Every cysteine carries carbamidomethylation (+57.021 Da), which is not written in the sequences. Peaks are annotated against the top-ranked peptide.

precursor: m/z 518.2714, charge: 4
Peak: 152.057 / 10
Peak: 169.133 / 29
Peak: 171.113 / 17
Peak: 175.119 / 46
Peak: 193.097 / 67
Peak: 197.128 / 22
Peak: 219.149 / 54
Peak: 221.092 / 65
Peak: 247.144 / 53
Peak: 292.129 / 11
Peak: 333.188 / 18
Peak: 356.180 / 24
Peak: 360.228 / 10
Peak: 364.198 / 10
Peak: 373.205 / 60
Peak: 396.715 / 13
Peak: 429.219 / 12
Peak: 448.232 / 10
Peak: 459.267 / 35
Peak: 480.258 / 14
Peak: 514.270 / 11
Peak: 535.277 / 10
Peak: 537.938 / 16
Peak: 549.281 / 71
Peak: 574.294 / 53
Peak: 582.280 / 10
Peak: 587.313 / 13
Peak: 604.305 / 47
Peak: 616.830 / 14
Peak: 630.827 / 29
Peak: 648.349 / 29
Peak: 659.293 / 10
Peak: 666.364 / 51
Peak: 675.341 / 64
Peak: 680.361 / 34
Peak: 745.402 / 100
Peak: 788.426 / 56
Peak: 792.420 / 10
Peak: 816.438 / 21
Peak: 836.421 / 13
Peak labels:
| m/z | ion |
|---|---|
| 175.119 | y(1) |
| 356.180 | y(6)^2 |
| 459.267 | y(4) |
| 537.938 | b(14)^3 |
| 574.294 | y(5) |
| 582.280 | y(11)-17^2 |
| 587.313 | b(10)^2 |
| 630.827 | b(11)^2 |
| 680.361 | b(12)^2 |
Peptide: RPFAYVRPGESVHDAVNR (prob. 0.90)
Mass error: +0.5 ppm
Cleavages seen: 6 of 17
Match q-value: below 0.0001
Organism: Ruegeria pomeroyi

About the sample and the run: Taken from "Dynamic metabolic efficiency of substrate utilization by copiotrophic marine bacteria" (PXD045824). Organisms in this study: Alteromonas macleodii and Ruegeria pomeroyi DSS-3. Conditions of this sample: strain: DSS-3; material: cells; medium: glucose + acetate. Proteins were cut into peptides with trypsin. Instrument of acquisition: Orbitrap Fusion.